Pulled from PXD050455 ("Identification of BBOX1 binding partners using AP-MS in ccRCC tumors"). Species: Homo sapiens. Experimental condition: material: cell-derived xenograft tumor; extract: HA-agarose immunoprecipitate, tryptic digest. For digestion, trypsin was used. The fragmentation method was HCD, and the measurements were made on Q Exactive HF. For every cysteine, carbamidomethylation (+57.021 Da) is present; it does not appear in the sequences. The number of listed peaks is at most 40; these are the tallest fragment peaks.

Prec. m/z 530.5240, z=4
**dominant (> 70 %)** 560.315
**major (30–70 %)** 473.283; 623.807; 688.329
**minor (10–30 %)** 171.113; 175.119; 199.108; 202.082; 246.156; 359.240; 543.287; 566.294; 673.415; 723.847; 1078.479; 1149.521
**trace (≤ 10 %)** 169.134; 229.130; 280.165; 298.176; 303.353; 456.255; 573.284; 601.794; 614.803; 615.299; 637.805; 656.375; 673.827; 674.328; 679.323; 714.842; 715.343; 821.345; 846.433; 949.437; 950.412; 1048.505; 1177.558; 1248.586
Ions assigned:
y1 +R	175.119
y2 +A	246.156
y3 +I	359.240
y4 +N	473.283
y5 +S	560.315
b2 +TP	199.108
b3 +V	298.176
b10^2+	566.294
b11^2+ +D	623.807
b12^2+ +E	688.329
b13^2+ +A	723.847
y2-17	229.130
y4-17	456.255
y5-17	543.287
y6-17	656.375
b3-18	280.165
b11-18^2+	614.803
b11-17^2+	615.299
b12-18^2+	679.323
b13-18^2+	714.842
a2	171.113
internal SN	202.082
b13-18^2+ M+1	715.343
Putative IDs: {"TPVKDRFSAEDEALSNIAR": "near certain"}
Formula: C90H147N27O32
Monoisotopic mass: 2118.0705 Da
Precursor error: -1.7 ppm
Backbone bonds with an ion: 11 of 18
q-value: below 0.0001
From protein: Leucine-rich repeat flightless-interacting protein 2 (LRRFIP2, Q9Y608)
Protein's organism: Homo sapiens
Observed mass: 2118.067 Da